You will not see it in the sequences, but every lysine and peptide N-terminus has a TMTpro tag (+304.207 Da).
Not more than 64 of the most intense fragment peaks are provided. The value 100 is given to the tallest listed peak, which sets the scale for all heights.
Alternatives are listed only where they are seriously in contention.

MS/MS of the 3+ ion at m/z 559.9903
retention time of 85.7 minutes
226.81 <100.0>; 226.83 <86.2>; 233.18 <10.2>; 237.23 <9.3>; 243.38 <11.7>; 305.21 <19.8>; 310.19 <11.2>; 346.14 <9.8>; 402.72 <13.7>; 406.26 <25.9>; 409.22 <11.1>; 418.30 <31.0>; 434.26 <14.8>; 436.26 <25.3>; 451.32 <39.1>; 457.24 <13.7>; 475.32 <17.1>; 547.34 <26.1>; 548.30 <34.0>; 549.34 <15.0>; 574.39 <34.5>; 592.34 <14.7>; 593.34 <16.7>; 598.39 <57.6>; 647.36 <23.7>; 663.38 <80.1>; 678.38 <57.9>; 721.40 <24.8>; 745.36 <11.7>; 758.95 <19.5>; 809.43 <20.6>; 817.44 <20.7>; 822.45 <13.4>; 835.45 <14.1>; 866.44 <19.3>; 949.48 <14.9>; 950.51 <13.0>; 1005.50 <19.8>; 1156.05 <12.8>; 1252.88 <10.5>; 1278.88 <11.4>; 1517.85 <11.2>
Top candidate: ELMMGTIFK, probability 75%; alternatively ELMMGTLFK, probability 20%
Labelled peaks (best match):
y1+	451.32
y2+	598.39
b1+	434.26
b2+	547.34
b3+	678.38
b4+	809.43
b5+	866.44
b6-H2O+	949.48
a1+	406.26
cleaved tag	305.21

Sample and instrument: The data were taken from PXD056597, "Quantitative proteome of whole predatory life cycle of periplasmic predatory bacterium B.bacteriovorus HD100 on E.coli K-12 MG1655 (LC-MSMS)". Sampled organism(s): Bdellovibrio bacteriovorus HD100. Experimental condition: strain: HD100 and K-12 MG1655; material: cell pellet; genotype: wild type; medium: Ca/HEPES buffer. Cleavage enzyme: trypsin. Acquisition instrument: Orbitrap Fusion Lumos.